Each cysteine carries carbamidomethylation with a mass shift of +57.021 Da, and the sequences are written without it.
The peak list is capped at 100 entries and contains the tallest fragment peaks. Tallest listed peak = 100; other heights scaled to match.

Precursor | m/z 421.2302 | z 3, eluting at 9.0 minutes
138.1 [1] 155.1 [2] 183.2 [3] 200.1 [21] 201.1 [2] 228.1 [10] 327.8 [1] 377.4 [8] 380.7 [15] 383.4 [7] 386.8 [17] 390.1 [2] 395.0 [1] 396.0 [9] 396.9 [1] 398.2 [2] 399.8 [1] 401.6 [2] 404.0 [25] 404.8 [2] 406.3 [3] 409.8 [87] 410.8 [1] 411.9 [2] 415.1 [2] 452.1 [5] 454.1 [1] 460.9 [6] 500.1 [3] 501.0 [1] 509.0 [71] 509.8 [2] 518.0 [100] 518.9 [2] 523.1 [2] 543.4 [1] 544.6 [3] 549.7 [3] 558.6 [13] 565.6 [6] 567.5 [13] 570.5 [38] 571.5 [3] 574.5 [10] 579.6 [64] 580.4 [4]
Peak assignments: {"y(6)²⁺": 396.0, "y(7)²⁺ +E": 460.9, "y(8)²⁺ +N": 518.0, "y(9)²⁺ +L": 574.5, "b(2) +NL": 228.1, "b(9)²⁺": 558.6, "y(8)-H2O²⁺": 509.0, "a(2)": 200.1}
Sequences that fit:
1) NLNEHLRTHK 99%
Explained intensity: 42% | From protein: Small ribosomal subunit protein uS15 (rpsO, P21473) | Taxon: Bacillus subtilis | Observed mass: 1260.669 Da | Termini: one end was not made by the enzyme | Stretches of unproven order: H5-H9

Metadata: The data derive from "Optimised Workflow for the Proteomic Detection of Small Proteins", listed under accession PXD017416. Source organism: Bacillus subtilis subsp. subtilis str. 168. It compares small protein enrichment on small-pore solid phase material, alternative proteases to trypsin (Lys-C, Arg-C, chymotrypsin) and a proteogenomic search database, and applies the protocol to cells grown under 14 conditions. The sample: strain: 168 trp+; material: cells (intracellular proteins); extract: Lys-C digest; method: LTQ Orbitrap Elite, CID. Enzyme: trypsin. Fragment ions were generated by CID. MS2 resolution: low (0.5 m/z tolerance).